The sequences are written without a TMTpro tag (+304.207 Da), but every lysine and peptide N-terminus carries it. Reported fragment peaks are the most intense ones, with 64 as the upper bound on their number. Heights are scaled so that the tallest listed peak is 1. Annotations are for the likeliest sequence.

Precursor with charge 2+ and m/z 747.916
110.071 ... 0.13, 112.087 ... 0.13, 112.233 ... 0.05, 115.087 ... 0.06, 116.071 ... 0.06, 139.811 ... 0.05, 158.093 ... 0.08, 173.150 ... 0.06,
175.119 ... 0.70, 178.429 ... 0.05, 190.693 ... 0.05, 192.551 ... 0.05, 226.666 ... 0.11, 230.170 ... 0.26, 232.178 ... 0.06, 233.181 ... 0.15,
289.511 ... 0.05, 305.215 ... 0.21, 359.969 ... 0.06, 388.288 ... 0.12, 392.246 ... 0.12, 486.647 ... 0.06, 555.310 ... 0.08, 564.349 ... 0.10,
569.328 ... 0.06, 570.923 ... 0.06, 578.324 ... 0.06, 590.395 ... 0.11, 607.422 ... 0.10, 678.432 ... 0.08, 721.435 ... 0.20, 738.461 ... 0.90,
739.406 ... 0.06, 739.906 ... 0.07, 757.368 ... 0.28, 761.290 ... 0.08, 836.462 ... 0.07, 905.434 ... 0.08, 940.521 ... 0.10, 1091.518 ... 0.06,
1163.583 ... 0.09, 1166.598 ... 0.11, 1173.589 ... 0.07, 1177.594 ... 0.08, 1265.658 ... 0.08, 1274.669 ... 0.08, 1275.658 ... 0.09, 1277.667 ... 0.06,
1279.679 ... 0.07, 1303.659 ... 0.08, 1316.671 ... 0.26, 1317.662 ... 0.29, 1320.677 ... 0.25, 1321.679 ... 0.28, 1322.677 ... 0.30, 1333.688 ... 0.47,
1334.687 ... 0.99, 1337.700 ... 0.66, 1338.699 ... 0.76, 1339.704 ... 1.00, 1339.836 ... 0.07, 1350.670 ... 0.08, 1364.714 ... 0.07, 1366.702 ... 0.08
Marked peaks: 175.119 -> y1 +R | 607.422 -> y2 +K | 738.461 -> y3 +M | 940.521 -> y5 +SD | 392.246 -> b1 +S | 555.310 -> b2 +Y | 757.368 -> b4 +SD | 158.093 -> y1-NH3 | 590.395 -> y2-NH3 | 721.435 -> y3-NH3 | 836.462 -> y4-NH3 | 739.406 -> precursor-NH3++ | 112.087 -> imm. R-NH3 | 305.215 -> tag ion | 739.906 -> precursor-NH3++ iso1
Ranked matches: {"SYSDMKR": "firm"}
Chemical formula: C52[13C]14H109N13[15N]4O19S | Calculated mass: 1493.8157 Da | Matched intensity: 28% | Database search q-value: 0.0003 | Precursor neutral mass: 1493.817 Da | Order not shown by the fragments: S3-D4

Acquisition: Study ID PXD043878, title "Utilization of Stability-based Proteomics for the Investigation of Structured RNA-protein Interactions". Organism: Homo sapiens. Sample conditions: strain: LNCaP; material: nuclear lysate. Protease used: trypsin. Setup: Orbitrap Exploris 480, HCD.